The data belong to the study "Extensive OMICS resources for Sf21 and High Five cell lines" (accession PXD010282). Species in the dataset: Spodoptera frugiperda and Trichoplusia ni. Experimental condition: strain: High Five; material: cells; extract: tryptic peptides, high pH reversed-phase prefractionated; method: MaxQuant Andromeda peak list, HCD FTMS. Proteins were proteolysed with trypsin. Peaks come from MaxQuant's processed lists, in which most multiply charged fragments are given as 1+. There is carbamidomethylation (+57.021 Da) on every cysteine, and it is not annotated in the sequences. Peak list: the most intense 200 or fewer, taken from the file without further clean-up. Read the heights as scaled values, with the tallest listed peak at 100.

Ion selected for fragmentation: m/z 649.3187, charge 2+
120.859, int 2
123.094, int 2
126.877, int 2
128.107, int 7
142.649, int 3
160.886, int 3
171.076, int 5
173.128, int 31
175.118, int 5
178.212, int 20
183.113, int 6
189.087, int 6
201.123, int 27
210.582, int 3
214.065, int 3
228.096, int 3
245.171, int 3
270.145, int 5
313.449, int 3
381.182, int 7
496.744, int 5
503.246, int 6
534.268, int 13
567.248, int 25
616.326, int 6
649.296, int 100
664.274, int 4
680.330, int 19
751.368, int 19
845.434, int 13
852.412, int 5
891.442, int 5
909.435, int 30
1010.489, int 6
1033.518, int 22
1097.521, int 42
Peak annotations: 1097.521 -> y11, 173.128 -> a2, 909.435 -> y9, 201.123 -> b2, 567.248 -> y5, 1033.518 -> y11-CH4SO, 751.368 -> y7, 680.330 -> y6, 845.434 -> y9-CH4SO, 381.182 -> y3, 183.113 -> b2-H2O, 1010.489 -> y10, 189.087 -> internal TS, 503.246 -> y5-CH4SO, 496.744 -> y10-H2O++, 270.145 -> b3-H2O, 891.442 -> y9-H2O, 852.412 -> y8, 171.076 -> internal TS-H2O
Call: VTSTGTALGESM[Oxidation]K, probability 99%
Formula: C52H92N14O22S; Theoretical neutral mass: 1296.6231 Da; Precursor mass error: -0.2 ppm; Intensity explained: 61%; Cleavages seen: 8 of 12; Organism: Trichoplusia ni; Precursor neutral mass: 1296.623 Da; Order not fixed by the main ion series: V1-T2, G9-E10, S11-K13